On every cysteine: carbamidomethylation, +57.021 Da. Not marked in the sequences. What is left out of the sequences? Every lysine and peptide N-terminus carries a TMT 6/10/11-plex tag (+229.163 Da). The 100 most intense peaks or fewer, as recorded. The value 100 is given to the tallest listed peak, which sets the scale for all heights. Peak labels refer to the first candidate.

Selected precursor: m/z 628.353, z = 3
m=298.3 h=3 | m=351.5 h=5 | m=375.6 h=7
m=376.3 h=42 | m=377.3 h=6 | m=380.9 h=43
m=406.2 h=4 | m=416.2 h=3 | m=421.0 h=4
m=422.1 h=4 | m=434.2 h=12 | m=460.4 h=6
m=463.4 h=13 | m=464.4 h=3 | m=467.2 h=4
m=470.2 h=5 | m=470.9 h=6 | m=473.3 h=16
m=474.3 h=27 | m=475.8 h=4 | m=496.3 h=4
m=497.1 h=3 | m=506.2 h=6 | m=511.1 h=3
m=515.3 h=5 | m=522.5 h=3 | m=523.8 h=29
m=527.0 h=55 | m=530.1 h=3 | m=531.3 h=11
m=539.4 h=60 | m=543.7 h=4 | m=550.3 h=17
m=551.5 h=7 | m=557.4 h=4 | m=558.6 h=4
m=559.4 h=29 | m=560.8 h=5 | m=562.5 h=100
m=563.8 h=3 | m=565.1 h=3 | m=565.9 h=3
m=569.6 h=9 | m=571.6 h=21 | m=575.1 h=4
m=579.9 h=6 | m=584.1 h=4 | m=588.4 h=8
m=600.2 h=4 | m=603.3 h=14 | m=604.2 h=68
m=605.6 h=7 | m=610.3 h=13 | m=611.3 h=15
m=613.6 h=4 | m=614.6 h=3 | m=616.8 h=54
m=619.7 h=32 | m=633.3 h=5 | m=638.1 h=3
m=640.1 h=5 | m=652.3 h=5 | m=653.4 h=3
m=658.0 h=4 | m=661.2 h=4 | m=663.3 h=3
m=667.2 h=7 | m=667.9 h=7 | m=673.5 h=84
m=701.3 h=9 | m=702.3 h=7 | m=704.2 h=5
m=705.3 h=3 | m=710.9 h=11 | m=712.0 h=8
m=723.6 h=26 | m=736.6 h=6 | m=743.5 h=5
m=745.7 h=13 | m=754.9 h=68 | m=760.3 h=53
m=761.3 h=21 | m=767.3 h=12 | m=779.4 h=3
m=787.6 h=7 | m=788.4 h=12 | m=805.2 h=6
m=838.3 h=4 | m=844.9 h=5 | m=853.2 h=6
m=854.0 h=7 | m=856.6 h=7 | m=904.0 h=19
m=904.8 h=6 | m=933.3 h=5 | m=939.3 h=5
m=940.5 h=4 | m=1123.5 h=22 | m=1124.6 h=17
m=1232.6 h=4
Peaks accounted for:
mz,ion
376.3,y1
463.4,y2
550.3,y3
663.3,y4
760.3,y5
380.9,y5++
416.2,y6++
473.3,y7++
565.1,b3
939.3,b6
527.0,b7++
1123.5,b8
562.5,b8++
611.3,b9++
710.9,b11++
754.9,b12++
467.2,b3-H3PO4
377.3,y1 isotope
464.4,y2 isotope
551.5,y3 isotope
761.3,y5 isotope
940.5,b6 isotope
1124.6,b8 isotope
Proposed peptides:
  S[Phospho]PAFVQLAPLSSK	85%
Modified residues: phosphorylation on S1
Calculated mass: 1882.0371 Da
Explained intensity: 39%
Species: Homo sapiens
Precursor neutral mass: 1882.037 Da

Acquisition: The origin of the sample is Homo sapiens. Digestion enzyme: trypsin. Precursors were fragmented using CID; instrument: Orbitrap Fusion Lumos. Expect fragment mass errors of up to 0.5 m/z.